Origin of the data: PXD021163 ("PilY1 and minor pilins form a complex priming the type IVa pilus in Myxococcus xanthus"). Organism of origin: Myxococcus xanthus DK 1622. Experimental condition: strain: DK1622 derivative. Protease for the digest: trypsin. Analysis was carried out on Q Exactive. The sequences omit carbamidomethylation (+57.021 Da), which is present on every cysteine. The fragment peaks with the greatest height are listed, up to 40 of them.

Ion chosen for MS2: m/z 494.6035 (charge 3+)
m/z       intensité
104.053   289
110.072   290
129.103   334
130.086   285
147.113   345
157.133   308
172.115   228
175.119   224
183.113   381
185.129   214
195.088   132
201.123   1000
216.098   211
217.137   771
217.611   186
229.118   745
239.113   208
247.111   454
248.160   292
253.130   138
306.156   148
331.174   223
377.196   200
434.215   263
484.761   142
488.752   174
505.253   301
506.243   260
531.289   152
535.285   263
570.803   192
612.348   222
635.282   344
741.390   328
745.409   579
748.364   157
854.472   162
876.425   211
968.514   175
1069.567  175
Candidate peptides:
1) LDLATNIEHQVTK (near certain, 99%)
Modifications: none | Precursor mass error: +0.1 ppm | Intensity explained: 42% | From protein: Dipeptidyl peptidase IV (dpp4, Q1DEY9) | Residues: 211-223 | Species: Myxococcus xanthus | Residues whose order the peaks leave open: L1-D2, H9-V11
Fragment ions: 147.11 [y1], 248.16 [y2], 612.35 [y5], 741.39 [y6], 854.47 [y7], 968.51 [y8], 484.76 [y8++], 1069.57 [y9], 535.29 [y9++], 570.80 [y10++], 229.12 [b2], 129.10 [y1-H2O], 130.09 [y1-NH3], 201.12 [a2], 110.07 [immonium H]